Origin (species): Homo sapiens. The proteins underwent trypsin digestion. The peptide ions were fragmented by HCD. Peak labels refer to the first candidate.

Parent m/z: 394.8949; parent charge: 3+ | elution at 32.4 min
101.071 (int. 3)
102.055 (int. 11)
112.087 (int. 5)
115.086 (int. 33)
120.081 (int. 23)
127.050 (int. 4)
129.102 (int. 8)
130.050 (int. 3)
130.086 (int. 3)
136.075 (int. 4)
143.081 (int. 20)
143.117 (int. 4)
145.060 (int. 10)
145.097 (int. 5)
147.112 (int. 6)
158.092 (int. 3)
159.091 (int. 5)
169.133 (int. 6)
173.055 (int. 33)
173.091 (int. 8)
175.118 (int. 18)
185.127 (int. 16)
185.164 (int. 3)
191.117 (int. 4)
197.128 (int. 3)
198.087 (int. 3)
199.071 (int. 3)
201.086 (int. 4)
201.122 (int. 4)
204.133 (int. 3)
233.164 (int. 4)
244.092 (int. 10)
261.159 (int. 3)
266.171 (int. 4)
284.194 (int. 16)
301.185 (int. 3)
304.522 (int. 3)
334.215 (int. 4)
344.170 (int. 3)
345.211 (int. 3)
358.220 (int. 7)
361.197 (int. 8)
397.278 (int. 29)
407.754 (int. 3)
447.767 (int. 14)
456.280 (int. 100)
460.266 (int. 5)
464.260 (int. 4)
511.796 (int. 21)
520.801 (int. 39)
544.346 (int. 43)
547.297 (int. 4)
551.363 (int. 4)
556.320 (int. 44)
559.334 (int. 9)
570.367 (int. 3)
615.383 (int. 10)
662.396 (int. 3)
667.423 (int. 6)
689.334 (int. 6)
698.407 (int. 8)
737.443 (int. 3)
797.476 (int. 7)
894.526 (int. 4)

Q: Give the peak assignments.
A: 102.055 E immonium, 112.087 R-17 immonium, 115.086 a2, 143.081 b2, 158.092 y1-17, 159.091 W immonium, 169.133 int. PV-28, 173.091 int. AE-28, 175.118 y1, 197.128 int. PV, 201.086 int. AE, 304.522 y7^3, 344.170 y2-17, 358.220 y5^2, 361.197 y2, 407.754 y6^2, 447.767 y7-17^2, 456.280 y7^2, 460.266 y3, 511.796 y8-18^2, 520.801 y8^2, 551.363 int. PVRVV, 556.320 y9^2, 559.334 y4, 698.407 y5-17, 737.443 int. PVRVVW, 797.476 y6-17, 894.526 y7-17

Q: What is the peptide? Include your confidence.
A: AAEPVRVVWR 99%